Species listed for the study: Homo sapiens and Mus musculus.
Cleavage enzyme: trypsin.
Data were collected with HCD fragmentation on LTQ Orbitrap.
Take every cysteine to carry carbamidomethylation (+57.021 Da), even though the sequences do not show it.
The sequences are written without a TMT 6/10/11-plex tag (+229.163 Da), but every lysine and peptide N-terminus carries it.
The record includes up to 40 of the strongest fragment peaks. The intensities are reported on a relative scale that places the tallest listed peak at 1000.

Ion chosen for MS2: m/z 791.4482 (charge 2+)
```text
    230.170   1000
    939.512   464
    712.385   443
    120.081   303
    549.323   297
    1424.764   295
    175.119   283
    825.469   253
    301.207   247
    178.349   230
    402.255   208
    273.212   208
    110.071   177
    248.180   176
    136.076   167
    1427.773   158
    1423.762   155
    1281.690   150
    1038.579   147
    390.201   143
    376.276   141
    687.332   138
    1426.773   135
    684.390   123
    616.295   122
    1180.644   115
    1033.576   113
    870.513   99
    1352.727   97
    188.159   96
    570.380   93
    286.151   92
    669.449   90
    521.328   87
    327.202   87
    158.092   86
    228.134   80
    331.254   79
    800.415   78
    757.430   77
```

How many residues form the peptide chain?
A total of 11 residues.

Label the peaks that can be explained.
y1 +R at 175.12, y6 at 757.43, y7 +L at 870.51, y8 +Y at 1033.58, y9 +F at 1180.64, y10 +T at 1281.69, b1 +A at 301.21, b2 +T at 402.26, b3 +F at 549.32, b4 +Y at 712.39, b5 +L at 825.47, b6 +N at 939.51, b7 +V at 1038.58, y1-NH3 at 158.09, y2-NH3 at 286.15, a1 at 273.21, a3 at 521.33, a4 at 684.39, internal LN at 228.13, internal LNV at 327.20, imm F at 120.08, imm Y at 136.08, intact tag at 230.17

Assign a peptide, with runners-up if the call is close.
- ATFYLNVLQQR, 99%

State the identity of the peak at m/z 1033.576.
mz=1033.576; ion=y8; description=the last 8 residues (YLNVLQQR), charge 1+

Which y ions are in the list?
y1, y6, y7, y8, y9 and y10.

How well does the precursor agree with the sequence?
A theoretical m/z of 791.4512 puts the error at -3.7 ppm.

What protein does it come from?
Coatomer subunit gamma-2 (COPG2, Q9UBF2, Homo sapiens), residues 528 to 538 (shared; other genes: 1).